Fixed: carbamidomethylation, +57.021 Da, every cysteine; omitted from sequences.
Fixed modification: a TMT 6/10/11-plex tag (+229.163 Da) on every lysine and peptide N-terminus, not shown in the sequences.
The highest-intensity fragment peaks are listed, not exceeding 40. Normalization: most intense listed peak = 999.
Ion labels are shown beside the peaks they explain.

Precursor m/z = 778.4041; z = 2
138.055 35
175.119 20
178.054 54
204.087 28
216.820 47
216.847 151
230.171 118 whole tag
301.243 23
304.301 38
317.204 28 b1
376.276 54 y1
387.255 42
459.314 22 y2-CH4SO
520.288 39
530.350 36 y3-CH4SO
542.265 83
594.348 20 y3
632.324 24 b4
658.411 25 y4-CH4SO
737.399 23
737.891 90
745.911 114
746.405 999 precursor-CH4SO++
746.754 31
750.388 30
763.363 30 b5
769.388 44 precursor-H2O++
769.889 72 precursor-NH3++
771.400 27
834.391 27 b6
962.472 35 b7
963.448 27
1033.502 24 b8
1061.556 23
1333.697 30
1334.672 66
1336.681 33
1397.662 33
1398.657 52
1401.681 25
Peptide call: SNNSMAQAM[+15.9949]K, probability 90%
Mods: oxidation on M9
Molecular formula: C57[13C]8H112N16[15N]2O21S2
Calculated monoisotopic mass: 1554.7900 Da
Matched intensity: 57%
Order not shown by the fragments: N2-S4

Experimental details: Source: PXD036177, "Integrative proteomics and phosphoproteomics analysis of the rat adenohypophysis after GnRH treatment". The biological material was derived from Rattus norvegicus. Experimental condition: material: adenohypophysis; multiplexed conditions: negative control and GnRH (gonadorelin) treated. Digest: trypsin. The measurements used Q Exactive HF as the mass spectrometer and HCD for fragmentation.